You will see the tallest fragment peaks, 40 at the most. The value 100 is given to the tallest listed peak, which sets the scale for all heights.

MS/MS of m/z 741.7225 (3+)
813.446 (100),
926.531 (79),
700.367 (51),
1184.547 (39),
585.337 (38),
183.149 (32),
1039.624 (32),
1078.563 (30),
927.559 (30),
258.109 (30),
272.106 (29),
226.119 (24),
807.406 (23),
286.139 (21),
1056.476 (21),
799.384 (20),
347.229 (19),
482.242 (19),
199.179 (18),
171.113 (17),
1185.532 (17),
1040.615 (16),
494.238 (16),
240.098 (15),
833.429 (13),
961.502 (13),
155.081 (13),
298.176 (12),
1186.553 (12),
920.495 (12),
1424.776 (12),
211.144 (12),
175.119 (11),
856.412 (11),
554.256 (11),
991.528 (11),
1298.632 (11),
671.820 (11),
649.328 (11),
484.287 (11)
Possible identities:
  C(pyrocam)KPISMVGAEQLLLDTHSLK [favoured]
Observed mass: 2222.146 Da
Peak annotations: internal-PI-CO (183.149), internal-PI (211.144), internal-EQ-H2O (240.098), internal-EQ (258.109), b2 (272.106), internal-PIS (298.176), y3 (347.229), b4 (482.242), y4 (484.287), y5 (585.337), b12++ (649.328), y6 (700.367), b7 (799.384), y7 (813.446), b8 (856.412), y8 (926.531), y9 (1039.624), b10 (1056.476), b11 (1184.547), y13 (1424.776)

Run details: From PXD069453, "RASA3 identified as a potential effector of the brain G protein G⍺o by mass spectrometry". Sample origin: Mus musculus. Sample conditions: material: whole brain lysate immunoprecipitate; treatment: anti-Gαo IP, GDP; dose: 100 µM nucleotide; extract: gel plug in-gel tryptic digest. The sample was digested using trypsin. Spectra were acquired on Q Exactive Plus.